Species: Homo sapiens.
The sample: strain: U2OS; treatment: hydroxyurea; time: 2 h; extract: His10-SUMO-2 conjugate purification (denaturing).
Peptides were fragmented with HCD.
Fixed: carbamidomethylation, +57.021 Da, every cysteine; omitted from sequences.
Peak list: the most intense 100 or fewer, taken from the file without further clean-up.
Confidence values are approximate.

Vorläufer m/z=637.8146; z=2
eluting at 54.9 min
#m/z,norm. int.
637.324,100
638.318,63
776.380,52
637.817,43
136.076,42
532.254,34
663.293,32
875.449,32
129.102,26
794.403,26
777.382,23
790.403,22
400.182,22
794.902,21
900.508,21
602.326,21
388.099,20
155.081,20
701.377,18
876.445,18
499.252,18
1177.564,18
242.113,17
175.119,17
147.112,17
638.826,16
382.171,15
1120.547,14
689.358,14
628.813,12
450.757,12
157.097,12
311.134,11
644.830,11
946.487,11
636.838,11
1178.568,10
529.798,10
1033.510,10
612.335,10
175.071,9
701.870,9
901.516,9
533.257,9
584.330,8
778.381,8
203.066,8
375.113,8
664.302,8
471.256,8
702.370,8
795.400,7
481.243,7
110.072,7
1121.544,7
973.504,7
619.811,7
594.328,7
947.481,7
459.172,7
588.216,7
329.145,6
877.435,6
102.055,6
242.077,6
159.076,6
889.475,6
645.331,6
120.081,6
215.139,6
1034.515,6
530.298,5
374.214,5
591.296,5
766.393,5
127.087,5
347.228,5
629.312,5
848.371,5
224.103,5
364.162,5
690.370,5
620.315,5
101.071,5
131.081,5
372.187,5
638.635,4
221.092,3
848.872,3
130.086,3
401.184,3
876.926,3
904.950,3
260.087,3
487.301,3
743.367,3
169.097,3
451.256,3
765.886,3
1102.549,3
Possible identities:
1. PGSSAVLMPMER	99%
Modified residues: none; Monoisotopic mass: 1273.6159 Da; Cleavages seen: 9 of 11; Measured neutral mass: 1273.615 Da
Ions assigned:
102.055 Imm-E
127.087 a2+
131.081 internal SA-CO
155.081 b2+
159.076 internal SA
175.071 internal SS
175.119 y1+
224.103 b3-H2O+
242.113 b3+
311.134 b4-H2O+
329.145 b4+
372.187 a5+
382.171 b5-H2O+
400.182 b5+
401.184 b5+ isotope
471.256 a6+
481.243 b6-H2O+
499.252 b6+
532.254 y4+
533.257 y4+ isotope
594.328 b7-H2O+
612.335 b7+
628.813 parent-H2O++
629.312 parent-H2O++ isotope
637.817 parent++
638.318 parent++ isotope
638.826 parent++ 2nd isotope
663.293 y5+
664.302 y5+ isotope
743.367 b8+
776.380 y6+
777.382 y6+ isotope
778.381 y6+ 2nd isotope
875.449 y7+
876.445 y7+ isotope
946.487 y8+
1033.510 y9+
1034.515 y9+ isotope
1102.549 y10-H2O+
1120.547 y10+
1121.544 y10+ isotope
1177.564 y11+
1178.568 y11+ isotope